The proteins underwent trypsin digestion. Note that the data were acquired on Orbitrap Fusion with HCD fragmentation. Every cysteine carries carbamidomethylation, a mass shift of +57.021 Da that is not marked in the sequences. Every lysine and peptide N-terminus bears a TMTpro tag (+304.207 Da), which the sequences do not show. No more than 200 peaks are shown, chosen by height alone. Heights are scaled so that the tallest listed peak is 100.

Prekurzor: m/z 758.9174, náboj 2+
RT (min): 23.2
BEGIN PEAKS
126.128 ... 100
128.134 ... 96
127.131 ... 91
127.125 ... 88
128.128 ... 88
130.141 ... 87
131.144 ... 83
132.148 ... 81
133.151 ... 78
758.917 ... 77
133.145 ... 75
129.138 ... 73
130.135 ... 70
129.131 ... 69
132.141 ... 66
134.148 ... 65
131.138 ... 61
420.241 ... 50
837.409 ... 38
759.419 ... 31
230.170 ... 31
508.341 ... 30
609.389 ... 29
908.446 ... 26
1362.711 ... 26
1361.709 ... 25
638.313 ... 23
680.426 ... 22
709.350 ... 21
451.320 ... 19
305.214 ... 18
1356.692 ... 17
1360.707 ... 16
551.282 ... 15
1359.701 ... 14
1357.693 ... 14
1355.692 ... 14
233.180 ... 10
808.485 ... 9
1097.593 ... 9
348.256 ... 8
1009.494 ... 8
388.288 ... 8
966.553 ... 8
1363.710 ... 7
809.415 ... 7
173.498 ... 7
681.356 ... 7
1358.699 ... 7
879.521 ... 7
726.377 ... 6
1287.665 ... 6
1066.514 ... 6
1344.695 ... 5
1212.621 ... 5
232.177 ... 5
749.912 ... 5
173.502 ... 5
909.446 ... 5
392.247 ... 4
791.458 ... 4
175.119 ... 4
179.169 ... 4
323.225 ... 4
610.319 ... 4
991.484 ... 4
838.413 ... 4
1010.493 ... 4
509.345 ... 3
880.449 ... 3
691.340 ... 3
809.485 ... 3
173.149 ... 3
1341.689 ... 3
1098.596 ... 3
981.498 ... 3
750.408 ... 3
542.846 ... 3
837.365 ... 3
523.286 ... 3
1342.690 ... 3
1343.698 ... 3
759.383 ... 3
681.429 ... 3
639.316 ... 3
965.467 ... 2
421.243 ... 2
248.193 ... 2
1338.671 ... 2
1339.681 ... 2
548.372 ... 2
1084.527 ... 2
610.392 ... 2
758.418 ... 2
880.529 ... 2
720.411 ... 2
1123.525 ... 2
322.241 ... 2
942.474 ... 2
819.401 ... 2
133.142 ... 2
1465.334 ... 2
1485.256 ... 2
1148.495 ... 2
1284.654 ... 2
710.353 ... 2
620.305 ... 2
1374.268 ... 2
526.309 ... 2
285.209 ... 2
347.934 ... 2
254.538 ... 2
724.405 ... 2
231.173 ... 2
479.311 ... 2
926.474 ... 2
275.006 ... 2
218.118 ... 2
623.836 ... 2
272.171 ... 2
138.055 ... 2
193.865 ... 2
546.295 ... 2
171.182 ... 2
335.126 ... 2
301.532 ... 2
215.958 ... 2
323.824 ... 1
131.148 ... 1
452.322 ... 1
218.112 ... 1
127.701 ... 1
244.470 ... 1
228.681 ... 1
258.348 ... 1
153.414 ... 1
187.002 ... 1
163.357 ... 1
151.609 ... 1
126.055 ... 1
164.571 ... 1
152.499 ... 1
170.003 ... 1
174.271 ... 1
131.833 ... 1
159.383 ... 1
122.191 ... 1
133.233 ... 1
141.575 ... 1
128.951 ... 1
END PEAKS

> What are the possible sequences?
DMSAQATGK, probability 99%

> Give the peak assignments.
126.128 [reporter], 127.125 [reporter], 127.131 [reporter], 128.128 [reporter], 128.134 [reporter], 129.131 [reporter], 129.138 [reporter], 130.135 [reporter], 130.141 [reporter], 131.138 [reporter], 131.144 [reporter], 131.148 [reporter], 132.141 [reporter], 132.148 [reporter], 133.142 [reporter], 133.145 [reporter], 133.151 [reporter], 134.148 [reporter], 305.214 [whole tag], 392.247 [a1], 420.241 [b1], 421.243 [b1 isotope], 451.320 [y1], 452.322 [y1 isotope], 508.341 [y2], 509.345 [y2 isotope], 523.286 [a2], 551.282 [b2], 609.389 [y3], 610.319 [a3], 610.392 [y3 isotope], 620.305 [b3-H2O], 638.313 [b3], 639.316 [b3 isotope], 680.426 [y4], 681.356 [a4], 681.429 [y4 isotope], 691.340 [b4-H2O], 709.350 [b4], 710.353 [b4 isotope], 749.912 [p-H2O(2+)], 750.408 [p-H2O(2+) isotope], 758.917 [p(2+)], 759.419 [p(2+) isotope], 791.458 [y5-NH3], 808.485 [y5], 809.415 [a5], 809.485 [y5 isotope], 819.401 [b5-H2O], 837.409 [b5], 838.413 [b5 isotope], 879.521 [y6], 880.449 [a6], 880.529 [y6 isotope], 908.446 [b6], 909.446 [b6 isotope], 966.553 [y7], 981.498 [a7], 991.484 [b7-H2O], 1009.494 [b7], 1010.493 [b7 isotope], 1066.514 [b8], 1097.593 [y8], 1098.596 [y8 isotope]

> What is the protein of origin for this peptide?
Alanine--tRNA ligase, cytoplasmic (Aars1, P50475), residues 935 to 943.